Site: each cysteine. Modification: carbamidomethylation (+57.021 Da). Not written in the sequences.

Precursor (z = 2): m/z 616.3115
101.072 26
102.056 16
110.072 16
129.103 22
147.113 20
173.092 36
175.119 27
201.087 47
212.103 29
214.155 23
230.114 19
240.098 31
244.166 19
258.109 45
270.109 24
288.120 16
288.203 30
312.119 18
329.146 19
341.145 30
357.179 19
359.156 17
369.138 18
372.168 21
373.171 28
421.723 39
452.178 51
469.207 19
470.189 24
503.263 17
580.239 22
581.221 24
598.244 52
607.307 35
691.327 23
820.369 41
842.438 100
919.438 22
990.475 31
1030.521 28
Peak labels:
101.07 → a1
102.06 → Imm-E
129.10 → y1-H2O
147.11 → y1
214.16 → a2
607.31 → parent-H2O++
691.33 → y6
820.37 → y7
919.44 → y8
990.48 → y9
Match: QLAVEAESEQK
Chance of being right: 0.85
Elemental formula: C51H86N14O21 | Calculated mass: 1230.6092 Da | Share of listed intensity explained: 23% | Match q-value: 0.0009 | Observed mass: 1230.608 Da | Termini: one end was not made by the enzyme | Residues the ladder does not order: Q1-L2, A6-Q10

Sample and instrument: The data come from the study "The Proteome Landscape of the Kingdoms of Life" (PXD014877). The sample: organism: Gallus gallus; fraction: high-pH fraction 7. Protein digestion was performed with trypsin. Peptides were fragmented with HCD and the spectra were recorded on Q Exactive.